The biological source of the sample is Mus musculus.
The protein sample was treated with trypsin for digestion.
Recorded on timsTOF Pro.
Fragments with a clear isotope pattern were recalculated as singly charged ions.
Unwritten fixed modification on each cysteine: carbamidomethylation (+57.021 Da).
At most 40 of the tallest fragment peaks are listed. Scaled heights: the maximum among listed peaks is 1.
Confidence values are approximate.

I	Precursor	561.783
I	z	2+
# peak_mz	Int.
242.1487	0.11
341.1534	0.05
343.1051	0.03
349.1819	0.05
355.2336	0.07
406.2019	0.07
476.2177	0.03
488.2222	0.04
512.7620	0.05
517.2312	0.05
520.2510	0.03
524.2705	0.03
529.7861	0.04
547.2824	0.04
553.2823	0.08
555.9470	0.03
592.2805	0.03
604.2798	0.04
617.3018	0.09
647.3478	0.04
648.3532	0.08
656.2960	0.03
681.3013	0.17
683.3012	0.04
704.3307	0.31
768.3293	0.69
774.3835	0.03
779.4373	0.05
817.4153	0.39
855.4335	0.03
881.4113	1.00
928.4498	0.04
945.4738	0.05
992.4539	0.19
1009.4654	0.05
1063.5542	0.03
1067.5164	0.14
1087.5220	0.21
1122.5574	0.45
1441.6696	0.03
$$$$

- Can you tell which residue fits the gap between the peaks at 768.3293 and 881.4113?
  It works out to 113.0820, which fits leucine or isoleucine (L/I) (residue mass 113.0841).

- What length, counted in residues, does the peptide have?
  Number of residues: 10.

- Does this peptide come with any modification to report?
  Yes, it has oxidation on M5.

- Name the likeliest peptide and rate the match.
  {"IQLSM(+15.99)QGSSR": "firm, 99%"}

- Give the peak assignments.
  b2: 242.1487
y6^2: 341.1534
y3: 349.1819
b3: 355.2336
y4: 406.2019
internal-QLSM(+15.99): 476.2177
y5-NH3: 517.2312
y6-CH4SO: 617.3018
y6: 681.3013
y7-CH4SO: 704.3307
y7: 768.3293
b7: 774.3835
y8-CH4SO: 817.4153
y8: 881.4113
y9-CH4SO: 945.4738
y9-NH3: 992.4539
y9: 1009.4654
prec: 1122.5574